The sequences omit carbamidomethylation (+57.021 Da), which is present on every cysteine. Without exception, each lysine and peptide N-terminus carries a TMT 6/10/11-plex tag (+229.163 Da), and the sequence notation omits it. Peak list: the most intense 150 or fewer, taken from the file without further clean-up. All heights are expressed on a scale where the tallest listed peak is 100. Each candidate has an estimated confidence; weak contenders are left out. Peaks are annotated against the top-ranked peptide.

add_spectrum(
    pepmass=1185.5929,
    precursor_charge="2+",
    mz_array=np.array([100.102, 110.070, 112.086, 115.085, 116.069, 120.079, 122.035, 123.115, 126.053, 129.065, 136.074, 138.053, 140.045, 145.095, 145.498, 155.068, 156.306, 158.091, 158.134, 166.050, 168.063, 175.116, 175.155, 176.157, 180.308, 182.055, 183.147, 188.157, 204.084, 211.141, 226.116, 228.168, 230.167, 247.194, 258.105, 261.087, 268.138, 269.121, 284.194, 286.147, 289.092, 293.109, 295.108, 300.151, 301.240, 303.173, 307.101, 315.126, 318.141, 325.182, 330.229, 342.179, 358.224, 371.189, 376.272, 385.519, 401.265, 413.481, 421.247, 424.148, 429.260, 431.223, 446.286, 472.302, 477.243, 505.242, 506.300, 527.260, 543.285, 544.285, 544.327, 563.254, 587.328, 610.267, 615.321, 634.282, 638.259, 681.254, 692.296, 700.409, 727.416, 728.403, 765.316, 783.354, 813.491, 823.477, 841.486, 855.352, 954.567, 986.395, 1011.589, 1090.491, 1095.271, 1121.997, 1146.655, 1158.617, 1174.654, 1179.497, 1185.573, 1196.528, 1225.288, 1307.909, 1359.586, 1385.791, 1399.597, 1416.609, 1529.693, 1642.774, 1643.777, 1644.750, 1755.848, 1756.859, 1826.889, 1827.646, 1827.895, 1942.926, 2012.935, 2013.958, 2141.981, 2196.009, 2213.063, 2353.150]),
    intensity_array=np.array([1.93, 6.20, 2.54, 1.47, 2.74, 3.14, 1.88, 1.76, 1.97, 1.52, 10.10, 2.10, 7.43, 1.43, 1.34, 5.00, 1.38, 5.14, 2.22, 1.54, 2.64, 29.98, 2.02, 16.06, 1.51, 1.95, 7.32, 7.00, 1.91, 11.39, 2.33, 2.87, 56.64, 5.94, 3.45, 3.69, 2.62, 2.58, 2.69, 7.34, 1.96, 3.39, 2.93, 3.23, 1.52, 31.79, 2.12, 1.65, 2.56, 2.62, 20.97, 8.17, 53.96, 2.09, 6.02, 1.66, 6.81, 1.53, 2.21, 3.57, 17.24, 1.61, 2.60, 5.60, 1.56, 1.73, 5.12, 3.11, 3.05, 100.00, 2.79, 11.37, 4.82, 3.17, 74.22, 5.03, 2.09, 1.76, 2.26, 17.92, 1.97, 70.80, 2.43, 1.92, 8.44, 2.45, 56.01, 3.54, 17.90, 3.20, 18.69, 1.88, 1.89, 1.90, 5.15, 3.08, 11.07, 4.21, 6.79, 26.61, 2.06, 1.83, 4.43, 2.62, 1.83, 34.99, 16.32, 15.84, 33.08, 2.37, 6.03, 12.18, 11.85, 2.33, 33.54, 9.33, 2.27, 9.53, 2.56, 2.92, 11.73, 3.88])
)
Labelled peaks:
- y1, 175.116
- y2, 303.173
- y4, 563.254
- y5, 692.296
- y6, 855.352
- y7, 986.395
- y9, 1196.528
- y10, 1359.586
- y11, 1416.609
- y12, 1529.693
- y13, 1642.774
- y14, 1755.848
- y15, 1826.889
- b1, 358.224
- b2, 429.260
- b3, 544.285
- b4, 615.321
- b5, 728.403
- b6, 841.486
- b7, 954.567
- b8, 1011.589
- b9, 1174.654
- y1-NH3, 158.091
- y2-NH3, 286.147
- y9-NH3, 1179.497
- b3-NH3, 527.260
- b6-H2O, 823.477
- a1, 330.229
- a2, 401.265
- a4, 587.328
- a5, 700.409
- a6, 813.491
- a9, 1146.655
- int(PL-CO), 183.147
- int(PL), 211.141
- int(EQ), 258.105
- int(EM), 261.087
- int(LIG), 284.194
- int(YE), 293.109
- int(MY), 295.108
- int(DAI), 300.151
- int(GYP), 318.141
- int(PLM), 342.179
- int(ADAI), 371.189
- int(MYE), 424.148
- int(IGYP), 431.223
- int(YPLM), 505.242
- int(PLMYE), 634.282
- int(PLMYEM), 765.316
- Imm-R-NH3, 112.086
- Imm-Y, 136.074
- whole tag, 230.167
- y14 13C, 1756.859
Proposed peptide: QADAILIGYPLMYEMEQR
Reliability: very likely
PTMs: only the fixed ones
Chemical formula: C103[13C]4H169N24[15N]O31S2
Precursor mass error: -10.5 ppm
Intensity explained: 75%
Backbone bonds with an ion: 15 of 17
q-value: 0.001
Protein: Protein-glucosylgalactosylhydroxylysine glucosidase (NEMVEDRAFT_v1g31786, A7SAZ0)
Organism: Nematostella vectensis
Neutral mass: 2369.171 Da
Residues whose order the peaks leave open: P10-L11, M15-E16

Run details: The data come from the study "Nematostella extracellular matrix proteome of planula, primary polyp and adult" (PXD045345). The analysed material came from Nematostella vectensis. Experimental condition: material: decellularized mesoglea (extracellular matrix). The digestion used trypsin. The instrument in this experiment was Q Exactive.